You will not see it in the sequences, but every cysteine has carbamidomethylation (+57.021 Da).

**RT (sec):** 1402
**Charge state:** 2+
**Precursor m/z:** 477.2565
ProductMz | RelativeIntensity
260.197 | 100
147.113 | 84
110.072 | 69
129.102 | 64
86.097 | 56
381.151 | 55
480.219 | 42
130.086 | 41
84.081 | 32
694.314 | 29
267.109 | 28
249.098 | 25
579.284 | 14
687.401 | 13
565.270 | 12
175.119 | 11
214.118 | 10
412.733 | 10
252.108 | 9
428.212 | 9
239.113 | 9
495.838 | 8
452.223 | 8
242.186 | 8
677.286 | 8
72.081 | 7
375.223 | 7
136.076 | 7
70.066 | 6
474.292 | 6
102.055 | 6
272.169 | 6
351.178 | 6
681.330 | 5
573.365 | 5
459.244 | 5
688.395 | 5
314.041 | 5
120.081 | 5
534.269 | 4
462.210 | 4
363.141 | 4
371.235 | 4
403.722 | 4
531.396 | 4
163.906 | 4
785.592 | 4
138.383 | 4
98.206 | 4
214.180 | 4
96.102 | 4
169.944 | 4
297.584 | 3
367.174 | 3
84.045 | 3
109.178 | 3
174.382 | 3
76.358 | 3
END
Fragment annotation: y1 = 147.113; y2 = 260.197; y3 = 375.223; y4 = 474.292; y5 = 573.365; y6 = 687.401; y7++ = 412.733; b2 = 267.109; b3 = 381.151; b4 = 480.219; b5 = 579.284; b6 = 694.314; y1-H2O = 129.102; y1-NH3 = 130.086; y2-H2O = 242.186; b2-H2O = 249.098; b3-H2O = 363.141; b4-H2O = 462.210; b6-NH3 = 677.286; a1 = 102.055; a2 = 239.113; a4 = 452.223; NV internal = 214.118; HN internal = 252.108; HNV internal = 351.178; NVVD internal = 428.212; imm V = 72.081; imm K-NH3 = 84.081; imm L/I = 86.097; imm H = 110.072
Candidates, best first:
1) [Acetyl]-SHNVVDIK (prob. 0.99)
Calculated monoisotopic mass: 952.4978 Da | Intensity explained: 85% | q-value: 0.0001 | Taxon: Aspergillus brasiliensis | Measured neutral mass: 952.498 Da | Order not shown by the fragments: none

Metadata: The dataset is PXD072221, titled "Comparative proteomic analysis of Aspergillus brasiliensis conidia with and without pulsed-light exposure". Sample species: Aspergillus brasiliensis CBS 101740. Experimental condition: strain: CBS 101740; material: conidia; treatment: pulsed light; dose: 1.24 J/cm2. Peptides were produced with trypsin as the protease. The peptides were measured on Q Exactive HF.